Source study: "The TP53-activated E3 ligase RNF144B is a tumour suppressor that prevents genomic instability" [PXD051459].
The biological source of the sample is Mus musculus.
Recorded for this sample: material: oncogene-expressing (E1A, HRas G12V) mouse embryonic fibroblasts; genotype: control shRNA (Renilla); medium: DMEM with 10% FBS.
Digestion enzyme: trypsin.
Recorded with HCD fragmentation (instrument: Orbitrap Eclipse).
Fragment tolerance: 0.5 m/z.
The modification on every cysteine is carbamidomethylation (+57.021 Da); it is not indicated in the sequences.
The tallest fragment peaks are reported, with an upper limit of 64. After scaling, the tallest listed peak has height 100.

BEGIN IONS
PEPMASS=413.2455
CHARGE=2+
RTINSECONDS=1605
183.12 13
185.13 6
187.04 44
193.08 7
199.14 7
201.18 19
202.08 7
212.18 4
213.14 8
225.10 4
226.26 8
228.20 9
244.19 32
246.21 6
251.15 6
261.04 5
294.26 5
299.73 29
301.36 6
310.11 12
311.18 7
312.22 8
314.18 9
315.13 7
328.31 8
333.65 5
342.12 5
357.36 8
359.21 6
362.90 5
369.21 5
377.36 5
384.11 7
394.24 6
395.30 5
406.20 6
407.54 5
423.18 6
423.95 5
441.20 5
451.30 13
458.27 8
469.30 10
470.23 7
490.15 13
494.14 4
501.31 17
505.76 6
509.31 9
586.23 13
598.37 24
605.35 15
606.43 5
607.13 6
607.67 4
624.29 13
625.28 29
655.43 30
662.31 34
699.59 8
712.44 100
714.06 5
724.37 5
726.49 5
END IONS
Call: LGGPGSLPK
Estimated confidence: very strong, 99%
Could also be: nothing close
Modifications: none
Elemental formula: C37H64N10O11
Precursor mass error: +1.0 ppm
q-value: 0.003
Protein: Leucine-rich repeat-containing protein 58 (Lrrc58, Q3UGP9)
Taxon: Mus musculus
Observed mass: 824.476 Da
What each peak is:
244.19	y2
357.36	y3
501.31	y5
598.37	y6
299.73	y6^2
655.43	y7
712.44	y8
228.20	b3
469.30	b6
226.26	y2-H2O
451.30	b6-H2O